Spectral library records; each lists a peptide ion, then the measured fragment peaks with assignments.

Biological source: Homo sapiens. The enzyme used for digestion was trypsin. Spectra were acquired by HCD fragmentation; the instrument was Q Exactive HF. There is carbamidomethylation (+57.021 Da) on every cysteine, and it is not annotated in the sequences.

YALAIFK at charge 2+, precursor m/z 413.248
60.045: 4;
70.066: 25;
72.081: 17;
74.060: 3;
84.045: 8;
84.081: 36 (imm(K-NH3));
86.097: 89 (imm(L/I));
88.040: 3;
91.055: 5;
101.107: 3 (imm(K));
102.055: 5;
104.052: 3;
110.071: 6;
112.112: 32;
116.071: 2;
119.049: 5;
120.081: 56 (imm(F));
128.107: 17;
129.102: 31 (y1-H2O);
130.086: 19 (y1-NH3);
136.076: 100 (imm(Y));
143.118: 6;
147.044: 3;
147.113: 35 (y1);
157.134: 5 (internal AL-CO);
158.092: 4;
162.092: 11;
165.102: 3;
171.113: 3;
175.119: 11;
185.129: 11 (internal AL);
201.121: 3;
204.135: 3;
207.112: 29 (a2);
226.119: 3;
226.155: 6;
233.164: 7;
235.107: 13 (b2);
235.144: 5;
244.165: 30;
256.168: 10 (internal ALA);
262.140: 16;
275.175: 35;
276.173: 4 (y2-H2O);
281.135: 4;
294.181: 20 (y2);
298.212: 5 (internal LAI);
303.170: 19;
316.936: 3;
325.197: 4;
340.185: 3;
361.209: 6;
378.162: 3;
407.266: 4 (y3);
453.270: 3;
466.230: 4;
478.302: 7 (y4);
500.251: 5;
524.269: 7;
561.344: 4;
565.290: 4;
591.387: 7 (y5);
630.343: 3;
662.424: 9 (y6)
Confidence: 99%

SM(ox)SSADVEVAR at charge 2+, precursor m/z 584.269
84.081: 26;
86.097: 19;
101.071: 8;
110.071: 12;
110.979: 6;
111.045: 5;
112.088: 9 (imm(R-NH3));
115.087: 8;
116.070: 8;
120.081: 30;
129.103: 30;
130.087: 18;
136.040: 31;
136.076: 8;
137.046: 8;
143.082: 29;
147.113: 31;
153.066: 6;
153.764: 7;
154.050: 87;
157.061: 6;
158.092: 14 (y1-NH3);
159.092: 10;
165.101: 8;
171.076: 22 (b2-CH4SO);
175.119: 51 (y1);
187.108: 8;
189.086: 6;
200.037: 17;
216.658: 11;
216.680: 7;
218.048: 12;
229.130: 7 (y2-NH3);
235.075: 51 (b2);
258.108: 16 (b3-CH4SO);
283.142: 6;
288.204: 10;
322.106: 6 (b3);
324.106: 6;
342.124: 7;
344.172: 12;
345.224: 20 (y3);
474.272: 13 (y4);
573.335: 49 (y5);
688.368: 30 (y6);
759.403: 33 (y7);
846.437: 45 (y8);
915.462: 11 (y9-H2O);
916.445: 8 (y9-NH3);
933.462: 100 (y9);
972.472: 6;
1082.395: 6
Confidence: 99%

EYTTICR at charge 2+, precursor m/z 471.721
70.066: 34;
72.081: 26;
74.061: 53 (imm(T));
84.045: 29 (imm(E-H2O));
84.081: 33;
86.097: 53 (imm(L/I));
101.071: 11;
102.055: 26 (a1);
107.049: 10;
110.072: 10;
112.087: 10 (imm(R-NH3));
116.071: 8;
120.081: 10;
129.066: 7;
129.102: 31;
130.087: 14;
133.043: 7 (imm(C(cam)));
136.076: 100 (imm(Y));
147.113: 17;
157.097: 10;
158.092: 10 (y1-NH3);
167.082: 9;
173.128: 7;
175.120: 73 (y1);
185.092: 22 (internal TT-H2O);
187.144: 10;
201.122: 7;
202.086: 17;
203.060: 6;
203.102: 9 (internal TT);
220.097: 11;
228.135: 7;
239.114: 12;
240.096: 13;
244.165: 21;
247.108: 81;
255.145: 14;
260.941: 9;
265.118: 82 (a2);
272.170: 7;
275.101: 12 (b2-H2O);
293.113: 6 (b2);
293.669: 11;
294.928: 13;
307.658: 10;
318.122: 32 (y2-NH3);
330.143: 7;
335.149: 72 (y2);
358.141: 8;
376.150: 10 (b3-H2O);
431.197: 16;
441.174: 21;
448.234: 75 (y3);
459.188: 14;
489.277: 7;
532.260: 8 (y4-NH3);
549.282: 70 (y4);
586.334: 33;
606.305: 10;
614.313: 9;
632.319: 7 (y5-H2O);
650.329: 88 (y5);
660.314: 10;
685.397: 7
Confidence: 99%